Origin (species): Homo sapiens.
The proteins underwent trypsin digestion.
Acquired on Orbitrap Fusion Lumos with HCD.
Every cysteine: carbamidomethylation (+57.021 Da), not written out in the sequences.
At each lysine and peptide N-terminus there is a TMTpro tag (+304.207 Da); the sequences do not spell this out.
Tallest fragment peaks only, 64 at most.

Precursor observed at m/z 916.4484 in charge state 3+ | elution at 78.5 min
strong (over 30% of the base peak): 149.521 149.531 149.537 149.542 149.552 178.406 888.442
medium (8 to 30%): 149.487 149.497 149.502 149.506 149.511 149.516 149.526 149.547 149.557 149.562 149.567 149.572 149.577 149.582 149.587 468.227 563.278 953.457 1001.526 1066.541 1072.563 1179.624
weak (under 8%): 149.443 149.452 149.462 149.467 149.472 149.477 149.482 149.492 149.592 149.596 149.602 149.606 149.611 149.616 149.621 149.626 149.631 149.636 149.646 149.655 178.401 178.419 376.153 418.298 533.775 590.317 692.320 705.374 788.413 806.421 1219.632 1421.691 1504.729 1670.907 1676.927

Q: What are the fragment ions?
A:
563.278 → y5
692.320 → y6
888.442 → y8
1001.526 → y9
1072.563 → y10
1219.632 → y11
1421.691 → y13
705.374 → b4
806.421 → b5
953.457 → b6
1066.541 → b7
1179.624 → b8
1504.729 → y14-CH4SO
788.413 → b5-H2O

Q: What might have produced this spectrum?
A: VDGETM(ox)IIM(ox)DSFALPVEGTETR
Assignment confidence: 90%
Next best: -

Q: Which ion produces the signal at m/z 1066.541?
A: The ion b7 gives the peak at m/z 1066.541; it corresponds to the first 7 residues (VDGETMI), charge 1+.

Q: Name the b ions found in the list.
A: b4, b5, b6, b7 and b8.